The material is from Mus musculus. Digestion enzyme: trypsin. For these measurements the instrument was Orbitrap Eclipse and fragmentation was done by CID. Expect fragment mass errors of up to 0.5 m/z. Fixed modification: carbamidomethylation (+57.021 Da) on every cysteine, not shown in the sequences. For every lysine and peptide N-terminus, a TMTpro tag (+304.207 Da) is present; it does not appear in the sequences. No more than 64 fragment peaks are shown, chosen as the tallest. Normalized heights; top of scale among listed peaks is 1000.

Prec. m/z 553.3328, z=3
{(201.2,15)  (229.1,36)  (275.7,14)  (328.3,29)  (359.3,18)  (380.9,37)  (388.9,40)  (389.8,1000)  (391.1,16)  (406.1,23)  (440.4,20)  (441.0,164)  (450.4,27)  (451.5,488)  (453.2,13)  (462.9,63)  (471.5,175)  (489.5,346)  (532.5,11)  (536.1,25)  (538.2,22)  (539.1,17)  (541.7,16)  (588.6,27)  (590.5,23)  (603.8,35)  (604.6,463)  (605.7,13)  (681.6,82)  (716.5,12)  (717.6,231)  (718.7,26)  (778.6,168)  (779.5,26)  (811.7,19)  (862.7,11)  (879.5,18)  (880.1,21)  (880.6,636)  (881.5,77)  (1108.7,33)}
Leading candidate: LAVEYPMVK
Estimated probability: 99%
Other contenders: none
Mods: only the fixed ones
Elemental formula: C65[13C]14H130N12[15N]4O19S
Calculated monoisotopic mass: 1656.9770 Da
Error: -0.3 ppm
Neutral mass: 1656.977 Da
Cleavage: one end was not made by the enzyme
Fragment ions:
380.9: y4-H2O 2+
389.8: y4 2+
441.0: b5 2+
451.5: y1
471.5: b2-H2O or y5 2+
489.5: b2 or b6 2+
536.1: y6 2+
588.6: b3
604.6: b8 2+
681.6: y3
717.6: b4
718.7: b4 isotope
778.6: y4
779.5: y4 isotope
880.6: b5
881.5: b5 isotope
1108.7: b7